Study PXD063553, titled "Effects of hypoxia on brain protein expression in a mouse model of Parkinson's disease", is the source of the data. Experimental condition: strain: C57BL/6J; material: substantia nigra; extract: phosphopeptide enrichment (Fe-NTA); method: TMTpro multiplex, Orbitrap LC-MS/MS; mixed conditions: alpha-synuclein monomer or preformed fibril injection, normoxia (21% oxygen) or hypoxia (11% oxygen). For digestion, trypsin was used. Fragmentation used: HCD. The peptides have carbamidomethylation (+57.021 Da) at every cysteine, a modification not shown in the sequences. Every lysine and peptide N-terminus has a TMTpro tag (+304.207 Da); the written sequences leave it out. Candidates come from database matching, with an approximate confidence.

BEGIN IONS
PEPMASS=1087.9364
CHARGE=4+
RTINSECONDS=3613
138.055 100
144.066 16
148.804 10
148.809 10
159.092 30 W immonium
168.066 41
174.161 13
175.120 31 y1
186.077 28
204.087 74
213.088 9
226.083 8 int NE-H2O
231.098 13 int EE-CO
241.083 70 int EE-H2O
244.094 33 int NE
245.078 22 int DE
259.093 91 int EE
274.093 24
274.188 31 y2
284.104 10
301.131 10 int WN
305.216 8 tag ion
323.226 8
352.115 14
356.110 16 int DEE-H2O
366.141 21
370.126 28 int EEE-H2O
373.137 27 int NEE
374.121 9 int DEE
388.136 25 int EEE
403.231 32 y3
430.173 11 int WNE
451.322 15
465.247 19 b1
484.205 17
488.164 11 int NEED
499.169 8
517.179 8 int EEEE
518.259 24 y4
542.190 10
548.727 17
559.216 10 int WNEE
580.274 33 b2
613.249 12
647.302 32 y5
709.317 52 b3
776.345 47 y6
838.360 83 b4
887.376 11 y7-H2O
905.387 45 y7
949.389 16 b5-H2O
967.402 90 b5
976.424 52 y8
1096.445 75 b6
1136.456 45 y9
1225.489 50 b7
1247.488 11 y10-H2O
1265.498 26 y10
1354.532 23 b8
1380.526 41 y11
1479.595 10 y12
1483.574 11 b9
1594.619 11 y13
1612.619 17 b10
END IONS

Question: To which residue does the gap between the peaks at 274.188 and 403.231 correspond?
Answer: It works out to 129.043, which fits glutamate (E) (residue mass 129.043).

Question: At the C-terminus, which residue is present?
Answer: R, arginine.

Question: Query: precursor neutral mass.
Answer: 4347.716 Da, which is the difference m/z − 1.00728 multiplied by 4.

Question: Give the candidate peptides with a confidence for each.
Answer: CDEEEEEEEEVWNEEINEEDVDECAEEEDEVR
P(correct): 99%

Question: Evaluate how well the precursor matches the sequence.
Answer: Calculation gives m/z 1087.9332, hence an error of +3.0 ppm.